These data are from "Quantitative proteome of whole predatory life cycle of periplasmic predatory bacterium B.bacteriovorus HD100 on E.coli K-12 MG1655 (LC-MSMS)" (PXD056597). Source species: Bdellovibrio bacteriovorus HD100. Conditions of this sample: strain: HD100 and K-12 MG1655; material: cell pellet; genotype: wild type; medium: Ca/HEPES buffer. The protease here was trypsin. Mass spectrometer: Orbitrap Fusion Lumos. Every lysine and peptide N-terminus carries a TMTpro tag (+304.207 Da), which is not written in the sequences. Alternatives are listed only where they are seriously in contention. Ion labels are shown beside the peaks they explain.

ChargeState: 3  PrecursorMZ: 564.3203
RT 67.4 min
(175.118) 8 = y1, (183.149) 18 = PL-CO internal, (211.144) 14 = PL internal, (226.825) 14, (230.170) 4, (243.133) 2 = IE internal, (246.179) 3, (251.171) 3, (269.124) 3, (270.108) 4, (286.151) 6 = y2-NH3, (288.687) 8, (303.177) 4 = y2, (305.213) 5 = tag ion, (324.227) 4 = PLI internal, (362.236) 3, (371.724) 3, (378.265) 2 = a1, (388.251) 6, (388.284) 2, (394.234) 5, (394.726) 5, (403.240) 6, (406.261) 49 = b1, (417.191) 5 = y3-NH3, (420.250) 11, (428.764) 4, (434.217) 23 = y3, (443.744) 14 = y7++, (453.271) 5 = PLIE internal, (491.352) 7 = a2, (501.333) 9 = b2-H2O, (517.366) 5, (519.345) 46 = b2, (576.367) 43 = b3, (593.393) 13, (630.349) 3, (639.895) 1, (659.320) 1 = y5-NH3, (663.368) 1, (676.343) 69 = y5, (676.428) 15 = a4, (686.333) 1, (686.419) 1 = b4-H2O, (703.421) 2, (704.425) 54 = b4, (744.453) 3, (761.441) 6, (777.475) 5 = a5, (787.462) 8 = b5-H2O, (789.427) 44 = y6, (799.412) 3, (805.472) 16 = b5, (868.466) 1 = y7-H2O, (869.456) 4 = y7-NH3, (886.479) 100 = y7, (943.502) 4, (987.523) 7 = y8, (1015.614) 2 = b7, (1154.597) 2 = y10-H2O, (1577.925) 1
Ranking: {"TIGQTPLIEMQR": "99%"}
Molecular formula: C67[13C]7H128N18[15N]2O22S; Calculated monoisotopic mass: 1689.9408 Da; Precursor mass error: -1.0 ppm; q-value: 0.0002; Source protein: cysteine synthase (Bd1710, Q6MMC6); Neutral mass: 1689.939 Da